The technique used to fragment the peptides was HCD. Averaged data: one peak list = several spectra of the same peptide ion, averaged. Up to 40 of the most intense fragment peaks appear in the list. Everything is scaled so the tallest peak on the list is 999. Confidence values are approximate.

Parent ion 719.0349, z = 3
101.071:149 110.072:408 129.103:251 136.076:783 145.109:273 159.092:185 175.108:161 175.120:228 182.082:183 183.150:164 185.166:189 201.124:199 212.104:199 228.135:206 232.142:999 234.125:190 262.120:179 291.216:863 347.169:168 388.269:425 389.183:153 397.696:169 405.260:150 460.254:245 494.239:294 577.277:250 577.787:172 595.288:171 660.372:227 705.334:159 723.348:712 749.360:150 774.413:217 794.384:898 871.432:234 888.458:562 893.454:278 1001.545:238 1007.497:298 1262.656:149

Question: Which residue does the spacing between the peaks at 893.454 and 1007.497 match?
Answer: Gap: 114.043 | Match: asparagine (N) | Residue mass: 114.043

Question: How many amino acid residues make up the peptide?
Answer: 18 residues in total.

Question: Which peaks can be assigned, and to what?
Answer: 175.120 -> y1 | 232.142 -> y2 | 347.169 -> y3 | 460.254 -> y4 | 660.372 -> y6 | 774.413 -> y7 | 888.458 -> y8 | 1001.545 -> y9 | 1262.656 -> y11 | 494.239 -> b3 | 595.288 -> b4 | 723.348 -> b5 | 794.384 -> b6 | 893.454 -> b7 | 1007.497 -> b8 | 871.432 -> y8-17 | 577.277 -> b4-18 | 705.334 -> b5-18 | 201.124 -> internal SI | 228.135 -> internal LN | 234.125 -> internal NF-28 | 262.120 -> internal NF | 101.071 -> Imm-Q | 136.076 -> Imm-Y | 145.109 -> whole tag

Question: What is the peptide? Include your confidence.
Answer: [+144.1021]-EGYTQAVNFLNNSILDGR (0.99)

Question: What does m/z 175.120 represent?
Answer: m/z: 175.120 | Ion: y1 | Description: the last residue (R), charge 1+